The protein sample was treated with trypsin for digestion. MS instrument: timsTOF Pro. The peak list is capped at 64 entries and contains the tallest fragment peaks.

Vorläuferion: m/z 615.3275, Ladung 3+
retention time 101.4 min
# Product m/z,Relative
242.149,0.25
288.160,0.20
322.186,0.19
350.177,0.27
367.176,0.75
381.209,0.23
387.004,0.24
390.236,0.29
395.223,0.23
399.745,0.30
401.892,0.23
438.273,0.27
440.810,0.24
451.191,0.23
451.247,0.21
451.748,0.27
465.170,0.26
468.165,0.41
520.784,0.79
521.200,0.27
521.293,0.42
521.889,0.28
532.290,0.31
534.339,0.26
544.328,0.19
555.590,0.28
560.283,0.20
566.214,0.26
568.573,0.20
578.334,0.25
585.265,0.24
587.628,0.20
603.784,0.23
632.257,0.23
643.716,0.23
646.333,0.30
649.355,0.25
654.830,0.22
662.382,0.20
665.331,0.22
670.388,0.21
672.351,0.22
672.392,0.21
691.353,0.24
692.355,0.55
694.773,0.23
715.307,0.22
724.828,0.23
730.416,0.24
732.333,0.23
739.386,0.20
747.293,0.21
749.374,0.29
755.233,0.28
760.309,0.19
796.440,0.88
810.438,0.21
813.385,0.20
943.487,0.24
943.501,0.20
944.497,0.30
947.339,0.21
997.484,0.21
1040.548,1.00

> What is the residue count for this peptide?
Its length is 15 residues.

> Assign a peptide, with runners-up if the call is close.
THQPINIPFFDVFLR
How sure: 90%

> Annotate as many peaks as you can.
1040.548: y(8) | 796.440: y(6) | 520.784: y(8)(2+) | 367.176: b(3) | 438.273: internal PINI | 534.339: y(4) | 649.355: y(5) | 691.353: b(6) | 730.416: y(12)-H2O(2+) | 451.247: b(8)(2+) | 560.283: b(5)-NH3 | 943.501: y(7)